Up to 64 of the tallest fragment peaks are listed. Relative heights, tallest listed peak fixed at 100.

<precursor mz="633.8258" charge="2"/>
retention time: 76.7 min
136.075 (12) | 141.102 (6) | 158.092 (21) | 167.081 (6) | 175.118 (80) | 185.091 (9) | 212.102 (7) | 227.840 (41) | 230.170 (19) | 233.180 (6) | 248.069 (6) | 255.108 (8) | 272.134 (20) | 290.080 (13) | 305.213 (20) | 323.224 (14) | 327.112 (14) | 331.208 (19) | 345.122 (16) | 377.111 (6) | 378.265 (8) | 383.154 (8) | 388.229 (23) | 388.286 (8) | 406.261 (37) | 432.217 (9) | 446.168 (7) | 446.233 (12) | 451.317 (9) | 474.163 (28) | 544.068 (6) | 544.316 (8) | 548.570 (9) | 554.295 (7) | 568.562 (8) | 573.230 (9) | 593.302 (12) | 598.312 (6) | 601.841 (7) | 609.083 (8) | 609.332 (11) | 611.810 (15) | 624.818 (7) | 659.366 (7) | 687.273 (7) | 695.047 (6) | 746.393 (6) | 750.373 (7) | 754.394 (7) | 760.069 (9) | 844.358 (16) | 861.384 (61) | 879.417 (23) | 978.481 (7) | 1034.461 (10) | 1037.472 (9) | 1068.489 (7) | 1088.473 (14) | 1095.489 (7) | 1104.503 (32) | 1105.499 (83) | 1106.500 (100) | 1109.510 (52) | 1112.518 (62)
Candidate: (tmtpro)-TPSC(cam)EVNR [high]
Formula: C45[13C]7H88N14[15N]2O18S | Calculated monoisotopic mass: 1265.6359 Da | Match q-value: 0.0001 | Protein match: Histone-lysine N-methyltransferase NSD2 (NSD2, O96028) | Residues: 35-42 | Species: Homo sapiens | Observed mass: 1265.637 Da | Order not shown by the fragments: P2-C4
Ion assignments:
  158.092 y1-NH3
  175.118 y1
  272.134 y2-NH3
  305.213 intact tag
  327.112 internal-PSC(cam)-H2O
  345.122 internal-PSC(cam)
  377.111 internal-SC(cam)E
  378.265 a1
  388.229 y3
  406.261 b1
  474.163 internal-PSC(cam)E
  573.230 internal-PSC(cam)EV
  624.818 prec-H2O 2+
  687.273 internal-PSC(cam)EVN
  750.373 b4
  844.358 y7-NH3
  861.384 y7
  879.417 b5
  978.481 b6

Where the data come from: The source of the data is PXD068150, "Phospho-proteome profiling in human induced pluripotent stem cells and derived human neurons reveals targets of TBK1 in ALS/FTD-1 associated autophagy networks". Organism: Homo sapiens. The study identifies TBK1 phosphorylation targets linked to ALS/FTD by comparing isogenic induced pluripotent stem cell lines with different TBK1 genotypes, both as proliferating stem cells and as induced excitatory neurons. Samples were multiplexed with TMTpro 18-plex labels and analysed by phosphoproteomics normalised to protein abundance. Recorded for this sample: method: TMTpro 18-plex, Orbitrap HCD MS2. Proteins were cut into peptides with trypsin. Method used for fragmentation: HCD.